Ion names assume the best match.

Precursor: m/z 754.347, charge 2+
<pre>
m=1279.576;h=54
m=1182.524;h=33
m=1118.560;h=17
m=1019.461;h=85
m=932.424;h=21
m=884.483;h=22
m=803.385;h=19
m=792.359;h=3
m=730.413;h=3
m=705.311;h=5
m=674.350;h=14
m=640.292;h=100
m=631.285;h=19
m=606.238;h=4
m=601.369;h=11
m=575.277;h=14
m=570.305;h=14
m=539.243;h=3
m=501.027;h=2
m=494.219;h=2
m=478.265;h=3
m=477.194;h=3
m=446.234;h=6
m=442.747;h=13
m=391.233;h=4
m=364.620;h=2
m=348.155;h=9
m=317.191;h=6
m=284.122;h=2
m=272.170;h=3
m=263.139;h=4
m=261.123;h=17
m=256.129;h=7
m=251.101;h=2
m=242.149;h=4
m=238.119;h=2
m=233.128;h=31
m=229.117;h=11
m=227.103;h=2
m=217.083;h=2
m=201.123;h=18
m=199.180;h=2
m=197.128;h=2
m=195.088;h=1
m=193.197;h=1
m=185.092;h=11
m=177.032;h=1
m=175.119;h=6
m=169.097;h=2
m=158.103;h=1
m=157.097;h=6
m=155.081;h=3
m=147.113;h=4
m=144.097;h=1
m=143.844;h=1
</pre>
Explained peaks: 175.12 y(1), 201.12 a(2), 217.08 internal SE, 227.10 internal EP, 229.12 b(2), 233.13 internal PY-CO, 251.10 internal YS, 261.12 internal PY, 317.19 y(3), 348.16 internal PYS, 446.23 y(4), 477.19 internal EPYS, 575.28 y(5), 606.24 internal PYSEE, 631.29 y(11)-H2O 2+, 640.29 y(11) 2+, 674.35 y(6), 705.31 b(6), 803.39 y(7), 932.42 y(8), 1019.46 y(9), 1182.52 y(10), 1279.58 y(11)
Likeliest peptide: VEPYSEEVEEAAR 99%
Mods: none | Molecular formula: C64H98N16O26 | Calculated mass: 1506.6838 Da | Backbone bonds with an ion: 10 of 12 | Observed mass: 1506.679 Da | Order not shown by the fragments: V1-E2

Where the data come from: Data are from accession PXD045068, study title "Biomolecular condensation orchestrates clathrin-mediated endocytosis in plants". The origin of the sample is Arabidopsis thaliana. PSB-D Arabidopsis cell suspension cultures expressing AtEH1-linker-TurboID; biotinylated proteins streptavidin-enriched and digested; LC-MS/MS on Q Exactive; Mascot search; enrichment scored against unrelated-bait TurboID datasets. The sample: strain: PSB-D; material: cell suspension culture. The digesting enzyme was trypsin. Recorded on Q Exactive.